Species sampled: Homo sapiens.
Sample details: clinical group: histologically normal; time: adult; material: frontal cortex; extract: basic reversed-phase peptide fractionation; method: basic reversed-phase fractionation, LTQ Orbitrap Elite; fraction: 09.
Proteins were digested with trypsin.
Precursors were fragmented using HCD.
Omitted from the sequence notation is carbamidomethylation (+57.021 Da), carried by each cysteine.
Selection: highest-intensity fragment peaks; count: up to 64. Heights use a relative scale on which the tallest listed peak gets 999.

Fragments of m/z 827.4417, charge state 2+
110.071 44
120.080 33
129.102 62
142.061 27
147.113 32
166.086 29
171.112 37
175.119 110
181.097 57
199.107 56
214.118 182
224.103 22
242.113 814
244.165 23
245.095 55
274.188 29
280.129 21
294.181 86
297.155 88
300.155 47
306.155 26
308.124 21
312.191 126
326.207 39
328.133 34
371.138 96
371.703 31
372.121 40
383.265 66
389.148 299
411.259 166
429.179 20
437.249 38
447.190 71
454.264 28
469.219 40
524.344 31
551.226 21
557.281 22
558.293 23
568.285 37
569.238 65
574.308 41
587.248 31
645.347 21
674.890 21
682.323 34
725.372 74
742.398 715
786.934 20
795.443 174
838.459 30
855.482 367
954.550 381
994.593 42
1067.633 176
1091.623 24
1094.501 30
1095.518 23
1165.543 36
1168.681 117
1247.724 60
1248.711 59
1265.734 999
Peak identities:
175.119 → y(1)
274.188 → y(2)
437.249 → y(3)
574.308 → y(4)
645.347 → y(5)
742.398 → y(6)
855.482 → y(7)
954.550 → y(8)
1067.633 → y(9)
1168.681 → y(10)
1265.734 → y(11)
389.148 → b(3)
587.248 → b(5)
557.281 → y(4)-NH3
725.372 → y(6)-NH3
838.459 → y(7)-NH3
1247.724 → y(11)-H2O
1248.711 → y(11)-NH3
371.138 → b(3)-H2O
372.121 → b(3)-NH3
569.238 → b(5)-H2O
682.323 → b(6)-H2O
171.112 → internal-PT-CO
181.097 → internal-PT-H2O
199.107 → internal-PT
294.181 → internal-PTL-H2O
306.155 → internal-PAH
312.191 → internal-PTL
411.259 → internal-PTLV
469.219 → internal-PAHY
524.344 → internal-PTLVI
568.285 → internal-PAHYV
110.071 → immonium H
Plausible peptides:
1) (carb)-N(deam)VMPTLVIPAHYVR (0.99)
Elemental formula: C75H120N20O20S
Precursor error: -1.2 ppm
Intensity explained: 68%
Backbone bonds with an ion: 11 of 13
Taxon: Homo sapiens
Order taken from the database: N1-M3